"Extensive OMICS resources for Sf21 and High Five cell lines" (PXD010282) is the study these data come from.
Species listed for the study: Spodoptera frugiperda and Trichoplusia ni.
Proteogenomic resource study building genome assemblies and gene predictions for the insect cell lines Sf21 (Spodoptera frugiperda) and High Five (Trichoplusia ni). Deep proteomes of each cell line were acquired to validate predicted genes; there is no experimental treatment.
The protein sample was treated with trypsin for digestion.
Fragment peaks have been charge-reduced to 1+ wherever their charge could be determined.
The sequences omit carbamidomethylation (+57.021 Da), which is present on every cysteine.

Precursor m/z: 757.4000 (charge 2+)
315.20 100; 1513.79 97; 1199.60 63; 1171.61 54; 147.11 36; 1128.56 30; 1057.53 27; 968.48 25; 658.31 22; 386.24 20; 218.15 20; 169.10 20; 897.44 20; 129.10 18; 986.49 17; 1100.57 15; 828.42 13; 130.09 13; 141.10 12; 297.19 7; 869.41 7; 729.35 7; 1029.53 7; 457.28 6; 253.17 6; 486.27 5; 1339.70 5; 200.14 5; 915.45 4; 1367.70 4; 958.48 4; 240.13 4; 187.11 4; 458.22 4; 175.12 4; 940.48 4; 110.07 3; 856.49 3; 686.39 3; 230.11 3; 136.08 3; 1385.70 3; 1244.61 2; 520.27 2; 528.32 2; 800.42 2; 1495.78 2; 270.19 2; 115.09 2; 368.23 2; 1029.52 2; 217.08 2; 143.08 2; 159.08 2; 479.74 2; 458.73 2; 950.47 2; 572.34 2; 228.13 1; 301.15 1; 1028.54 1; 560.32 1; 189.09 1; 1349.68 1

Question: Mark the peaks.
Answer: y1 at 147.11; y2 at 218.15; y3 at 315.20; y4 at 386.24; y5 at 457.28; y6 at 528.32; y8 at 686.39; y10 at 856.49; y12 at 1028.54; y14 at 1244.61; b2 at 270.19; b4 at 486.27; b6 at 658.31; b7 at 729.35; b8 at 828.42; b9 at 915.45; b10 at 986.49; b11 at 1057.53; b12 at 1128.56; b13 at 1199.60; b15 at 1367.70; y1-H2O at 129.10; y1-NH3 at 130.09; y2-H2O at 200.14; y3-H2O at 297.19; y4-H2O at 368.23; b2-NH3 at 253.17; b9-H2O at 897.44; b10-H2O at 968.48; b11-H2O 2+ at 520.27; b15-H2O at 1349.68; a8 at 800.42; a11 at 1029.53; a12 at 1100.57; a13 at 1171.61; a15 at 1339.70; parent at 1513.79; AA-CO internal at 115.09; AP-CO internal at 141.10; AA internal at 143.08; SA internal at 159.08; AP internal at 169.10; VS internal at 187.11; SE-CO internal at 189.09; SE internal at 217.08; SAA internal at 230.11; AAP internal at 240.13; SAAA internal at 301.15

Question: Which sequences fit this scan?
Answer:
1) LRSEGDAVSAAAAPAK (confident, 99%)

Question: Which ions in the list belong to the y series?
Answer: y1, y2, y3, y4, y5, y6, y8, y10, y12 and y14.

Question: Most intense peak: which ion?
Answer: Ion: y3. m/z: 315.20. Corresponds to the last 3 residues (PAK), charge 1+.

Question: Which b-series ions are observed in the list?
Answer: b2, b4, b6, b7, b8, b9, b10, b11, b12, b13 and b15.

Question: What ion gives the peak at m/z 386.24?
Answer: m/z 386.24 is y4: the last 4 residues (APAK), charge 1+.